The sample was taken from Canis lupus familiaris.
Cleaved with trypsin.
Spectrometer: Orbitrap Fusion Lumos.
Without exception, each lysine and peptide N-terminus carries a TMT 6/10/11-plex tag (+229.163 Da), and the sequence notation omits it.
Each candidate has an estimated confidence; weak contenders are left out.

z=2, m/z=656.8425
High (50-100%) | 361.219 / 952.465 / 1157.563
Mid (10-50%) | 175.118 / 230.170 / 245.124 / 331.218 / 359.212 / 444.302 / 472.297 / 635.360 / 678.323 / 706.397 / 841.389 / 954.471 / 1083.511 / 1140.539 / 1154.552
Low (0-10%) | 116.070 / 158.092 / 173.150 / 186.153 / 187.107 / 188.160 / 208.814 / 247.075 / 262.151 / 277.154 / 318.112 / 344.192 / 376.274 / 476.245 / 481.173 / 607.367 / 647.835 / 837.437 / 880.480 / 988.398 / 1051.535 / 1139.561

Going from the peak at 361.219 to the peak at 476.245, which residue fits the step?
gap=115.026; residue=aspartate (D); residue mass=115.027

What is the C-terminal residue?
R = arginine.

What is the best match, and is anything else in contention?
ELYAMDVSR
ID confidence: 99%

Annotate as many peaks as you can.
952.465 b6, 361.219 y3, 359.212 b1, 706.397 b4, 230.170 intact tag, 175.118 y1, 954.471 y8, 635.360 b3, 472.297 b2, 841.389 y7, 331.218 a1, 245.124 y2-17, 444.302 a2, 678.323 y6, 837.437 b5, 607.367 a3, 158.092 y1-17, 262.151 y2, 247.075 int(MD), 1051.535 b7, 647.835 precursor-18(2+), 277.154 int(LY), 344.192 y3-17, 187.107 int(VS), 476.245 y4, 318.112 int(AMD), 481.173 int(YAMD)

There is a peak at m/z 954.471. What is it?
The annotation at m/z 954.471 is y8, which stands for the last 8 residues (LYAMDVSR), charge 1+.

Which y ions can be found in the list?
y1, y2, y3, y4, y6, y7 and y8.

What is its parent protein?
Cordon-bleu ubiquitin-like domain-containing protein (A0A8C0TMM2), residues 420 to 428; the same sequence is also encoded elsewhere (other genes: 17).